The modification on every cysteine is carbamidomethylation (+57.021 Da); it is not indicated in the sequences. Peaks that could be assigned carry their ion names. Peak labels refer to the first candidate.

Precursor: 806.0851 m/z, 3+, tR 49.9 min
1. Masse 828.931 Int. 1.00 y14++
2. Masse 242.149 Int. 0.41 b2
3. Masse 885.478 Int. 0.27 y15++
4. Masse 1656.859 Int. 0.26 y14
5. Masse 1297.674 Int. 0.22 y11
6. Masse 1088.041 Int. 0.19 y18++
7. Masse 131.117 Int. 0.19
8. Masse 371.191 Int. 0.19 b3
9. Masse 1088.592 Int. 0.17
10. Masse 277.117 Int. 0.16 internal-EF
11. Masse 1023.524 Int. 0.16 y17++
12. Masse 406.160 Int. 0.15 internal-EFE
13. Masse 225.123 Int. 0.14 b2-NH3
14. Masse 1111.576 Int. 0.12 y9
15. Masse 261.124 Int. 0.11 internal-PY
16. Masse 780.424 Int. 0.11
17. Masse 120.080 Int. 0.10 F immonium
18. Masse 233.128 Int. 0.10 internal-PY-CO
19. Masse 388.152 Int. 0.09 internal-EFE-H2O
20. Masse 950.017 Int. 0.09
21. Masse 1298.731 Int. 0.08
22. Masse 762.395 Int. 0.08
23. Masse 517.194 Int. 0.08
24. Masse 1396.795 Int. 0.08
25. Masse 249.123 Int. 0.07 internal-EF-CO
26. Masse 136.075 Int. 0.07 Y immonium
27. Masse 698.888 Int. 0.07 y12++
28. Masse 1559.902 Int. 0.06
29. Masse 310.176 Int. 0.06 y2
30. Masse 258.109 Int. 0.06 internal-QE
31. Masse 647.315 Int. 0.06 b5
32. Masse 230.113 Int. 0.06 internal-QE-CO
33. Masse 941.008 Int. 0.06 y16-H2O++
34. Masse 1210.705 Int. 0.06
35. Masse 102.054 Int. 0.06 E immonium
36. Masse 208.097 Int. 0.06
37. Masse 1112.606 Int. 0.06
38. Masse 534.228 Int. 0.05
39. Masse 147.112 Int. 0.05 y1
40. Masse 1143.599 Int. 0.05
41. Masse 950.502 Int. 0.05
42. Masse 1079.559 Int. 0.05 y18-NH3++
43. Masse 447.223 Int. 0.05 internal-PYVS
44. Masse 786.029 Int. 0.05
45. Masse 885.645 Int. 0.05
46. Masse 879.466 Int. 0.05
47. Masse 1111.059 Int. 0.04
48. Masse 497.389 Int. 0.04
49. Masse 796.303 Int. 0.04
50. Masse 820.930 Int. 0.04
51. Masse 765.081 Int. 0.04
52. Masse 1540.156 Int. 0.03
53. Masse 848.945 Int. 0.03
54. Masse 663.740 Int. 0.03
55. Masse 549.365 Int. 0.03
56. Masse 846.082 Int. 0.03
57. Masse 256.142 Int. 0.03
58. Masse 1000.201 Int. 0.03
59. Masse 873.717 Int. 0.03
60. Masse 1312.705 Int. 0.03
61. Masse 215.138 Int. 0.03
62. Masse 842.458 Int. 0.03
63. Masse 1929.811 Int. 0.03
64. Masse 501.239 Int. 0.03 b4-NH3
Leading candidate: LQEFELPYVSVTSLRSQEYK [high]
Mods: none; Molecular formula: C110H170N26O35; Monoisotopic mass: 2415.2322 Da; Share of listed intensity explained: 69%; Protein match: Sorting nexin-17 (SNX17, Q15036); Species: Homo sapiens; Precursor neutral mass: 2415.233 Da; Residues whose order the peaks leave open: L1-Q2, F4-E5, P7-Y8, S10-V11, T12-E18

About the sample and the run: The sample was prepared from Homo sapiens. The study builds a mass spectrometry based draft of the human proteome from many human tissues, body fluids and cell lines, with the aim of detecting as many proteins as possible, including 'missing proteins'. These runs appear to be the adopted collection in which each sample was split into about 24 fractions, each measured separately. The sample was digested using trypsin. The spectra were recorded with HCD fragmentation.